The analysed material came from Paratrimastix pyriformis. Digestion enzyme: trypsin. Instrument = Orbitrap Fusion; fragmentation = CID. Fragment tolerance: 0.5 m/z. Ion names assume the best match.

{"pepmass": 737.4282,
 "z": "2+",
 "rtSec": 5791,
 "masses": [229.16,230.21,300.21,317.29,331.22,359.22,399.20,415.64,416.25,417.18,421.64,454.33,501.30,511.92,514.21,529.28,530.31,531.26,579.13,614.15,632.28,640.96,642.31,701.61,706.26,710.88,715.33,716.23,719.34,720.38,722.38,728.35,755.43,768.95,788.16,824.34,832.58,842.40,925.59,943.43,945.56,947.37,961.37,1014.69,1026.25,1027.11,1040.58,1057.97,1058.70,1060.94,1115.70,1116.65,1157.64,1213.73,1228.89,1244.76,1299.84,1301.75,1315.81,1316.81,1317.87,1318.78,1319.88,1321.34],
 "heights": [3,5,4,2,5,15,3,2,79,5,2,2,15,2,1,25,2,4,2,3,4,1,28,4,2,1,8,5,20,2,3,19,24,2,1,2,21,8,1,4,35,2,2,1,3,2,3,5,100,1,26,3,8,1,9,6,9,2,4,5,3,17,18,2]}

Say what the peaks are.
y2-NH3 at 229.16, y3-NH3 at 300.21, y3 at 317.29, a1 at 331.22, b1 at 359.22, y4 or b2 at 416.25, a3 at 501.30, b3 at 529.28, b3 iso1 at 530.31, y5 at 531.26, y6 at 632.28, b4 at 642.31, y7 at 719.34, y7 iso1 at 720.38, p-H2O^2 at 728.35, b5 at 755.43, y8 at 832.58, b6 at 842.40, b7-H2O at 925.59, b7 at 943.43, y9 at 945.56, y10 at 1058.70, y11 at 1115.70, y11 iso1 at 1116.65, b9 at 1157.64, b10 at 1228.89, b11 at 1299.84

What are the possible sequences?
[+229.1629]-EGILLSTDVAAR - 99%

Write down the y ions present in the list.
y3, y5, y6, y7, y8, y9, y10 and y11.